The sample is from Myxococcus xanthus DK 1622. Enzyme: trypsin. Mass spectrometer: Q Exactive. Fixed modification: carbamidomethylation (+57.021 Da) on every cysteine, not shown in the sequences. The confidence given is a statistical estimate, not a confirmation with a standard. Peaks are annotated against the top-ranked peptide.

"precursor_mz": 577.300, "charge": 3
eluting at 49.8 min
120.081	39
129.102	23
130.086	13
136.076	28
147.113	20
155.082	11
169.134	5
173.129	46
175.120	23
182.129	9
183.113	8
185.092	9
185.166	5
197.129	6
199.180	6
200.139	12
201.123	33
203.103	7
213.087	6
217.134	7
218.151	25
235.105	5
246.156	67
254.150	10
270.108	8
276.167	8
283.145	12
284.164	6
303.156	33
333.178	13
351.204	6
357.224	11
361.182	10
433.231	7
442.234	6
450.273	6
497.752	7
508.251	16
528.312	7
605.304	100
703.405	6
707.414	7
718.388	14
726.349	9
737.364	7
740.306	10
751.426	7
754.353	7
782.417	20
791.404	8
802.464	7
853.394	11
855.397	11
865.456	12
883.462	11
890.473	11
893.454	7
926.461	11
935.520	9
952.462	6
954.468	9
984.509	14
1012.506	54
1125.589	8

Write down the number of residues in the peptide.
Length: 16 residues.

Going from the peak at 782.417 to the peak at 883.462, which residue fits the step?
Observed difference: 101.045. Matching residue: threonine (T). Residue mass: 101.048.

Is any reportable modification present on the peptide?
No modification to report.

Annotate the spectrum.
605.304 y5 | 246.156 y2 | 1012.506 b10 | 173.129 a2 | 120.081 F immonium | 201.123 b2 | 303.156 y5++ | 175.120 y1 | 782.417 b8 | 508.251 y4 | 718.388 y6 | 984.509 a10 | 865.456 b9-H2O | 357.224 b3 | 883.462 b9 | 254.150 internal-PVG | 361.182 y3 | 183.113 b2-H2O | 1125.589 b11 | 433.231 b9-H2O++ | 497.752 b10-H2O++ | 442.234 b9++ | 197.129 internal-PV | 169.134 internal-PV-CO

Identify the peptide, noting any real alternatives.
* TVRPVGGDTELPFDAR	0.99

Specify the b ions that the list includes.
b2, b3, b8, b9, b10 and b11.

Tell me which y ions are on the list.
y1, y2, y3, y4, y5 and y6.

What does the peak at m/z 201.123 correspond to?
The peak at m/z 201.123 belongs to b2, i.e. the first 2 residues (TV), charge 1+.